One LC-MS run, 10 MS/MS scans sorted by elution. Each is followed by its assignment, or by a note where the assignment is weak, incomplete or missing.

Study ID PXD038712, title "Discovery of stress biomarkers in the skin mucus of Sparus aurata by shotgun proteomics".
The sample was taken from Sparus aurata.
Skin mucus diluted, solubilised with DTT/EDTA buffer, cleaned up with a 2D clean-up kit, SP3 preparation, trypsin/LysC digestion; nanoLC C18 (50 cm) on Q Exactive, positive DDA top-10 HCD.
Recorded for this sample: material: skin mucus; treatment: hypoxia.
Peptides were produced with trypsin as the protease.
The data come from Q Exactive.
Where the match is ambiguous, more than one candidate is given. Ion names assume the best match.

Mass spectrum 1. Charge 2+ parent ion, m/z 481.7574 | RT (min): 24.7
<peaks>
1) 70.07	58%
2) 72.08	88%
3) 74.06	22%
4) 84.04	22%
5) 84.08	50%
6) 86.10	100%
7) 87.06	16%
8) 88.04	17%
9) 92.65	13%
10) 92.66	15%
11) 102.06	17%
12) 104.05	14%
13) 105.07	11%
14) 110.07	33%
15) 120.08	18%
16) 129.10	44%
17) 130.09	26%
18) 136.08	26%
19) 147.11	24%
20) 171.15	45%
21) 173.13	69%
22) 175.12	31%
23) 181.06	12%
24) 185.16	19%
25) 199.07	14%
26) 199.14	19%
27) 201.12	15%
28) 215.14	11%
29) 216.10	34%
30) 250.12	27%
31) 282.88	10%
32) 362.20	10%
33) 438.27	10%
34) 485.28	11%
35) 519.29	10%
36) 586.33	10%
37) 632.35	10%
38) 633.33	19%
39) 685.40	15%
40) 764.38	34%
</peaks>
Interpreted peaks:
y1 +R: 175.12
y5: 519.29
y6 +N: 633.33
y7 +M: 764.38
b2 +VV: 199.14
a2: 171.15
imm(V): 72.08
imm(L/I): 86.10
imm(N): 87.06
imm(M): 104.05
Ranked matches:
#1 VVMNSGISR: 95%
Monoisotopic mass: 961.5015 Da | Organism: Sparus aurata

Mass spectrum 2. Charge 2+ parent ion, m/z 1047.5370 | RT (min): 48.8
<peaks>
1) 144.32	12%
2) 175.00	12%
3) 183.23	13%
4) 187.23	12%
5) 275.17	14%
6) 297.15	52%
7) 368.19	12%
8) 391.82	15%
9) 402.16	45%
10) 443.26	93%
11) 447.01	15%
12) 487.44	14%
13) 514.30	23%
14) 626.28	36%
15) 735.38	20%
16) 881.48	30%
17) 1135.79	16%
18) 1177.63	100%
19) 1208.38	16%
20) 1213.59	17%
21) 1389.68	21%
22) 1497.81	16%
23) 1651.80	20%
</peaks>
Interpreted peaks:
y2 +QK: 275.17
y4 +PA: 443.26
y5 +A: 514.30
y9: 881.48
y13: 1177.63
b6: 626.28
b12: 1213.59
b17: 1651.80
internal-PAQ: 297.15
internal-APAQ: 368.19
internal-TGQD: 402.16
Ranked matches:
#1 [Gln->pyro-Glu]-QITGQDYKPGAAPAQAAPAQK: 90%
Monoisotopic mass: 2093.0542 Da | Organism: Sparus aurata

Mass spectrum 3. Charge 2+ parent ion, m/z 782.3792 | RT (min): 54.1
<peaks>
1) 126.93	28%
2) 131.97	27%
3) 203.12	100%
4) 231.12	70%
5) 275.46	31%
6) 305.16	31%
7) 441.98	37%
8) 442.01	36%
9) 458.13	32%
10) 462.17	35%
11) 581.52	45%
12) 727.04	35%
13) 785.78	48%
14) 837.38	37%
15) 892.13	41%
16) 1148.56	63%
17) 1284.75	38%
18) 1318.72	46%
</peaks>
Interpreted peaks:
y7: 837.38
y10 +PTL: 1148.56
b2 +MV: 231.12
a2: 203.12
Ranked matches:
#1 MVGQPTLTC[Carbamidomethyl]DINSK: 60%

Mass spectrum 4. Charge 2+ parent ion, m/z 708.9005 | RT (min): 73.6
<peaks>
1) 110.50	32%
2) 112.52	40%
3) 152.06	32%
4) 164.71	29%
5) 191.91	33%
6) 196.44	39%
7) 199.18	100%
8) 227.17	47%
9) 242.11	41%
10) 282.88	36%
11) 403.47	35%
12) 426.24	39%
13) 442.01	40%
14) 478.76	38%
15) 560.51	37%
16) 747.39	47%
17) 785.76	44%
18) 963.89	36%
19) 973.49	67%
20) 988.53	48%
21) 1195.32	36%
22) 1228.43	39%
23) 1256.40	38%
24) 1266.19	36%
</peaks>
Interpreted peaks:
y7: 747.39
y9 +LQ: 988.53
b2 +LL: 227.17
a2: 199.18
Ranked matches:
#1 LLTTLQEEASIAK: 90%
Monoisotopic mass: 1415.7872 Da | Organism: Sparus aurata

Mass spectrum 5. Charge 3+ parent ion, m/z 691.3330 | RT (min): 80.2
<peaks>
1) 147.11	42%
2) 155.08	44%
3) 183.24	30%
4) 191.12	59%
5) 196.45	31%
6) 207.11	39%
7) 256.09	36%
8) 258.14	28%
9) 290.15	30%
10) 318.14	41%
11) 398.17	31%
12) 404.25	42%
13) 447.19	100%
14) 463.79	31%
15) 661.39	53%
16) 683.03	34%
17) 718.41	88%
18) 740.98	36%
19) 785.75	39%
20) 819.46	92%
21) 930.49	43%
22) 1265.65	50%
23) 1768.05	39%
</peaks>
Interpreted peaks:
y1 +K: 147.11
y4 +SGI: 404.25
y7 +GTV: 661.39
y8 +G: 718.41
y9 +T: 819.46
y13: 1265.65
y10-H2O: 930.49
a2: 191.12
internal-PG: 155.08
internal-GTV: 258.14
internal-PGY: 318.14
internal-PGYE: 447.19
Ranked matches:
#1 AFGTDSEVPGYETGGTVSGIK: 90%
Monoisotopic mass: 2070.9746 Da | Organism: Sparus aurata

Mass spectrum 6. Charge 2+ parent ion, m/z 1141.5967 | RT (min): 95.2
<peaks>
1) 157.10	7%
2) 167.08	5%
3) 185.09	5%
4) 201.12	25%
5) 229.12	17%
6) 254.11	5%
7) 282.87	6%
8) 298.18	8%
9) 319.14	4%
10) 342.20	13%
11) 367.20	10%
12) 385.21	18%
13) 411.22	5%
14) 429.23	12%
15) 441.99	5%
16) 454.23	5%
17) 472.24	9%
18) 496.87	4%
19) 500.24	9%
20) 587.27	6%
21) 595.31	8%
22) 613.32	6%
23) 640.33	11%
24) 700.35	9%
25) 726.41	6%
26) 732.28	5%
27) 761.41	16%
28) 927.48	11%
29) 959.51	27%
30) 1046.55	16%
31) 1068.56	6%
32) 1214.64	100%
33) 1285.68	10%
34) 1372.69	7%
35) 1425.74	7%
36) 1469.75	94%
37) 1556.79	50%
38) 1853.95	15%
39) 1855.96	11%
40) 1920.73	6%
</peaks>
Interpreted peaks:
y7: 761.41
y9 +PT: 959.51
y10 +S: 1046.55
y12 +PA: 1214.64
y13 +A: 1285.68
y14 +S: 1372.69
y15 +P: 1469.75
y16 +S: 1556.79
y19 +PSL: 1853.95
y19 2+: 927.48
b2 +DI: 229.12
b3 +I: 342.20
b4 +S: 429.23
b6 +PS: 613.32
b7 +L: 726.41
b11: 1068.56
b4-H2O: 411.22
b6-H2O: 595.31
a2: 201.12
internal-SP-CO: 157.10
internal-SP-H2O: 167.08
internal-SP: 185.09
internal-ISP: 298.18
internal-ISPS: 385.21
internal-PASPT: 454.23
Ranked matches:
#1 DIISPSLSPSAPASPTPTSTLSR: 99%
Monoisotopic mass: 2281.1802 Da | Organism: Sparus aurata

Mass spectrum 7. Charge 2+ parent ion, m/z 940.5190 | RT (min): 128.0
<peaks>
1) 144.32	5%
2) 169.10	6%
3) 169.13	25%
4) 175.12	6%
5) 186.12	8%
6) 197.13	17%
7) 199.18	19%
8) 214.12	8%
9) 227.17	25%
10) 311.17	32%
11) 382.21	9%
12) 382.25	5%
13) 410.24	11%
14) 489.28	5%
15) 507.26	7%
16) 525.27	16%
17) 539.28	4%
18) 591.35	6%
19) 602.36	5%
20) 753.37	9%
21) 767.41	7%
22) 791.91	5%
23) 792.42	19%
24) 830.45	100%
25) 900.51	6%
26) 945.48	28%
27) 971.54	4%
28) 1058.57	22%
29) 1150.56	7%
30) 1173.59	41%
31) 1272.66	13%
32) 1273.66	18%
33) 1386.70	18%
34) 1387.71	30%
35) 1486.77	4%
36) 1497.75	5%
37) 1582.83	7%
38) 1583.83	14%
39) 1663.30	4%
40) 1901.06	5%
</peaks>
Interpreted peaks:
y1 +R: 175.12
b4: 489.28
b5 +L: 602.36
b7 +LD: 830.45
Ranked matches:
#1 LFLDLLDREYLSAGVR: 90%
Monoisotopic mass: 1879.0203 Da | Organism: Sparus aurata

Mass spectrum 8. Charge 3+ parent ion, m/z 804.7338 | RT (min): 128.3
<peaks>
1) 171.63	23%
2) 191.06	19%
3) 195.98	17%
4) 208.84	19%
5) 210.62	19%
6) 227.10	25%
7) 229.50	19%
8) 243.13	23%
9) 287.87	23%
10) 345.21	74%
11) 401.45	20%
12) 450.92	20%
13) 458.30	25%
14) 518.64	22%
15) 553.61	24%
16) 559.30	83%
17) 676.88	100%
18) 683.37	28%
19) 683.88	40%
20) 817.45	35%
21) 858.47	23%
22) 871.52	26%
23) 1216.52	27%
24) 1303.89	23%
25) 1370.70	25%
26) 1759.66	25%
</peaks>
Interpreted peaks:
y3 +PTK: 345.21
y4 +L: 458.30
y7 +DLM: 817.45
b2 +IE: 243.13
Ranked matches:
#1 IEGEQPEVLEEDNLDLMLPTK: 60%

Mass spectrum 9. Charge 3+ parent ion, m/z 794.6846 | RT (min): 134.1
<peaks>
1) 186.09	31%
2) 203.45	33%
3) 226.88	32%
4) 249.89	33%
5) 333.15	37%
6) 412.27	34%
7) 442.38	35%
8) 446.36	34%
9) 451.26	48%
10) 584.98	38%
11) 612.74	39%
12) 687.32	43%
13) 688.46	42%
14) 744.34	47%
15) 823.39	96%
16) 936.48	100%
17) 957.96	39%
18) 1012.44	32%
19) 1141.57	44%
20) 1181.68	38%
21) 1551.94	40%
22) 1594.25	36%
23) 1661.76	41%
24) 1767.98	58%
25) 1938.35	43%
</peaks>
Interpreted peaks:
y3 +YLR: 451.26
y6 +QED: 823.39
y7 +I: 936.48
b2 +NA: 186.09
b3 +F: 333.15
Ranked matches:
#1 NAFAC[Carbamidomethyl]FDEEGTGFIQEDYLR: 90%
Monoisotopic mass: 2381.0270 Da | Organism: Sparus aurata

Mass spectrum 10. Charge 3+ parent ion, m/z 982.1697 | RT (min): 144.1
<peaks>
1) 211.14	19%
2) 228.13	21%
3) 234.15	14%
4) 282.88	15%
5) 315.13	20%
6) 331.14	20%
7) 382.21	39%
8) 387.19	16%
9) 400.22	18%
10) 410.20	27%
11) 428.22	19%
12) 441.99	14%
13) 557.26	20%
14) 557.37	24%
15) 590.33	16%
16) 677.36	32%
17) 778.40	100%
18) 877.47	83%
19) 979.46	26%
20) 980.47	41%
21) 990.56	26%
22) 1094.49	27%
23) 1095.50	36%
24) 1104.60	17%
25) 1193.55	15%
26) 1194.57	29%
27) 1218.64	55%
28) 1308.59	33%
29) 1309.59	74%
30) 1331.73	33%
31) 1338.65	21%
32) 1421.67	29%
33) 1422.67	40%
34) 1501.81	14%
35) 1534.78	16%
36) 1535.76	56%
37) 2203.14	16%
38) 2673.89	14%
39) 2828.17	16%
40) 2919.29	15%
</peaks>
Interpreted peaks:
y6: 590.33
y7 +S: 677.36
y8 +T: 778.40
y9 +V: 877.47
y10 +L: 990.56
y11 +N: 1104.60
y12 +N: 1218.64
y13 +L: 1331.73
b3 +EKE: 387.19
internal-IC[Carbamidomethyl]G: 331.14
internal-PSSDAV: 557.26
Ranked matches:
#1 EKEPSSDAVINIC[Carbamidomethyl]GILNNLVTSSSVAAR: 90%
Monoisotopic mass: 2943.4972 Da | Organism: Sparus aurata
Likely co-fragmented peptide: EAGGILLDVDGGPFDLMSR (2+), giving b4 315.13, b5 428.22, y9 979.46, y10 1094.49, y12 1308.59, y13 1421.67